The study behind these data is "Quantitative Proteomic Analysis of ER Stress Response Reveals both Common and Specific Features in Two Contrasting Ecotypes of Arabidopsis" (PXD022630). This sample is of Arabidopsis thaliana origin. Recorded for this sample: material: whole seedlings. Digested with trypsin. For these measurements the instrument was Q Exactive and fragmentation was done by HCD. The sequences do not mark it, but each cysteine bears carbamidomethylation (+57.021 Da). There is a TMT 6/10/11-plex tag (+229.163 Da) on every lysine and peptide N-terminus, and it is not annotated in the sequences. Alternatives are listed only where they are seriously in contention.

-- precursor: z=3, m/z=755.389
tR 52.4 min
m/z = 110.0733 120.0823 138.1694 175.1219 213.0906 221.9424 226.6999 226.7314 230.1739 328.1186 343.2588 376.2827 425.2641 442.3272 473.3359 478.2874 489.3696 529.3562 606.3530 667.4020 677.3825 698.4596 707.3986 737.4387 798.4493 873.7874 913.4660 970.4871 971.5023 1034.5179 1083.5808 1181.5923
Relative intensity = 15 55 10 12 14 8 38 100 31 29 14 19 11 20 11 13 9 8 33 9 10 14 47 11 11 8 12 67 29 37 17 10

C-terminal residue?
Arginine (R).

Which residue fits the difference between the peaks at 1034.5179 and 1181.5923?
The separation is 147.0744, consistent with phenylalanine (F) at residue mass 147.0684.

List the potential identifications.
FTQTPDDFIGDMLEHLR
How sure: near certain, 99%

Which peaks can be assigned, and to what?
{"y8": 970.4871, "Imm-F": 120.0823, "b4": 707.3986, "b7": 1034.5179, "b3": 606.3530, "intact tag": 230.1739, "y8+i": 971.5023, "internal PDD": 328.1186, "y9": 1083.5808, "Imm-H": 110.0733, "internal PD": 213.0906, "b2": 478.2874, "y1": 175.1219, "y7": 913.4660, "y3": 425.2641, "y6": 798.4493, "b8": 1181.5923, "y5": 667.4020}

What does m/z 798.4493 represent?
mz=798.4493; ion=y6; description=the last 6 residues (MLEHLR), charge 1+